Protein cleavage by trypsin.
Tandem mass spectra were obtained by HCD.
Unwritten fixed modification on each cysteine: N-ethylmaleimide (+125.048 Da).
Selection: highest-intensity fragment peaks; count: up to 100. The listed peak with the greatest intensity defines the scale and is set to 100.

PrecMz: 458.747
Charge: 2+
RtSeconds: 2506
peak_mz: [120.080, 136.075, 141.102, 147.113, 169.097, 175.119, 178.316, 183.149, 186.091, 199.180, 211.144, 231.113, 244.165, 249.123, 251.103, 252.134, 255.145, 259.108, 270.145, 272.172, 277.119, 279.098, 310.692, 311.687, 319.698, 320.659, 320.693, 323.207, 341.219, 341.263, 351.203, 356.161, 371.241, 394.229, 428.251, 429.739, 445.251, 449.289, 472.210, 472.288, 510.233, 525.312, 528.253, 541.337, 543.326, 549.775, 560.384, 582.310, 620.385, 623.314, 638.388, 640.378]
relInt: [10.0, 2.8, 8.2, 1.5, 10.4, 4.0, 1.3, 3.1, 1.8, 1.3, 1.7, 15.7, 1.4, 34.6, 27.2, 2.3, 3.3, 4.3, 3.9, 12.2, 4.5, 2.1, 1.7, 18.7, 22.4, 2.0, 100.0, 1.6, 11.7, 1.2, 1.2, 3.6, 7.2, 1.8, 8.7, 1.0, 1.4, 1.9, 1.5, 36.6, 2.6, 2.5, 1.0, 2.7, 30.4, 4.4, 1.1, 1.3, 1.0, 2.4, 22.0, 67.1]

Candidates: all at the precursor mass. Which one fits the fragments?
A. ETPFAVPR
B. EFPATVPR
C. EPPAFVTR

Answer: B
Ion matches (b and y): 4 for A, 9 for B and 2 for C.

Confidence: 99%
Annotation: 120.080 is immonium F; 141.102 is int(PA-CO); 169.097 is int(PA); 175.119 is y1; 249.123 is a2; 252.134 is int(PAT-H2O); 255.145 is y2-NH3; 259.108 is b2-H2O; 270.145 is int(PAT); 272.172 is y2; 277.119 is b2; 311.687 is y6-H2O²⁺; 320.693 is y6²⁺; 356.161 is b3-H2O; 371.241 is y3; 394.229 is y7²⁺; 472.288 is y4; 525.312 is y5-H2O; 543.326 is y5; 640.378 is y6